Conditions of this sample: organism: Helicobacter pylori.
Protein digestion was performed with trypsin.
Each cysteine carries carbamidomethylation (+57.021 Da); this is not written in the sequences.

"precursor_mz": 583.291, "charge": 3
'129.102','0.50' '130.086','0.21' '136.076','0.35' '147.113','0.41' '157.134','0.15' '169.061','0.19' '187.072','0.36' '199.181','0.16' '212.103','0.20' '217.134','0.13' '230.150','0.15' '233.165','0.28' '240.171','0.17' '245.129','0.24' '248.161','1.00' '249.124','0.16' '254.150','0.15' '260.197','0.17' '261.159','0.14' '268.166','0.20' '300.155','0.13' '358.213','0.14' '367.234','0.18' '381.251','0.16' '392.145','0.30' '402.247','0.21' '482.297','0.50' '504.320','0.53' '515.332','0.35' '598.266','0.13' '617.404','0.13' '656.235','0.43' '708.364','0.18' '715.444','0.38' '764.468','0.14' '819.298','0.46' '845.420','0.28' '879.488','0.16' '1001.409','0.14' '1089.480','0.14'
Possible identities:
- EGLLFEDVHTIMDTK (prob. 90%)
Formula: C77H122N18O26S
Theoretical neutral mass: 1746.8498 Da
Share of listed intensity explained: 36%
Bond coverage: 6 of 14
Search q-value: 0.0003
Protein's organism: Helicobacter pylori
Observed mass: 1746.851 Da
Assignments: {"248.16": "y2", "129.10": "y1-H2O", "147.11": "y1", "187.07": "b2", "392.15": "int. FED", "845.42": "y7", "130.09": "y1-NH3", "169.06": "b2-H2O", "708.36": "y6", "230.15": "y2-H2O", "300.16": "b3"}